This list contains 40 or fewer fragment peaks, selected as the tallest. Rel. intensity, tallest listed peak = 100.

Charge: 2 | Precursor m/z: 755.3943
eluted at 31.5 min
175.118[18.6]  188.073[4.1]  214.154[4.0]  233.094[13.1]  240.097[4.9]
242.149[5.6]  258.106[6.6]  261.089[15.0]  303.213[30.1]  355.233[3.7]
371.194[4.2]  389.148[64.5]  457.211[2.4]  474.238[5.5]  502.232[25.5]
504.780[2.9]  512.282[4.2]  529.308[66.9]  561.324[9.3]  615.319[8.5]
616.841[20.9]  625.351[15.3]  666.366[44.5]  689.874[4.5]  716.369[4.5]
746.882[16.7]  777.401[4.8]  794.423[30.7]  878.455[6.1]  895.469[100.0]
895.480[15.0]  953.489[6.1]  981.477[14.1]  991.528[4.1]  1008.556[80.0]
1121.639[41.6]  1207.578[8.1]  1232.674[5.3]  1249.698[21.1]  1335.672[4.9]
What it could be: {"MEQLLTQHPEKR": 0.99}
Molecular formula: C64H108N20O20S | Calculated monoisotopic mass: 1508.7769 Da | Error: -1.9 ppm | Intensity explained: 85% | Bond coverage: 10 of 11 | Source protein: Alpha,alpha-trehalose-phosphate synthase [UDP-forming] 5 (TPS5, O23617) | Location: 356-367 | Taxon: Arabidopsis thaliana | Observed mass: 1508.774 Da | Cleavage: one end was not made by the enzyme | Residues whose order the peaks leave open: P9-E10
Assigned peaks: 175.12: y1, 303.21: y2, 529.31: y4, 666.37: y5, 794.42: y6, 895.48: y7, 1008.56: y8, 504.78: y8^2, 1121.64: y9, 561.32: y9^2, 1249.70: y10, 625.35: y10^2, 689.87: y11^2, 261.09: b2, 389.15: b3, 502.23: b4, 615.32: b5, 716.37: b6, 981.48: b8, 1207.58: b10, 1335.67: b11, 512.28: y4-17, 777.40: y6-17, 991.53: y8-17, 1232.67: y10-17, 616.84: y10-17^2, 233.09: a2, 474.24: a4, 953.49: a8, 746.88: prec-17^2, 214.15: int. QL-28, 240.10: int. EQ-18, 242.15: int. QL, 258.11: int. EQ, 355.23: int. QLL, 371.19: int. EQL

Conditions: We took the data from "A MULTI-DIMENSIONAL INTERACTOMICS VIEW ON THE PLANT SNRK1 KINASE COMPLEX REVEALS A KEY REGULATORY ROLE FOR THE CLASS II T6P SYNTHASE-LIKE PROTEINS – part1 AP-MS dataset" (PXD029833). organism=Arabidopsis thaliana. Proteolytic enzyme: trypsin.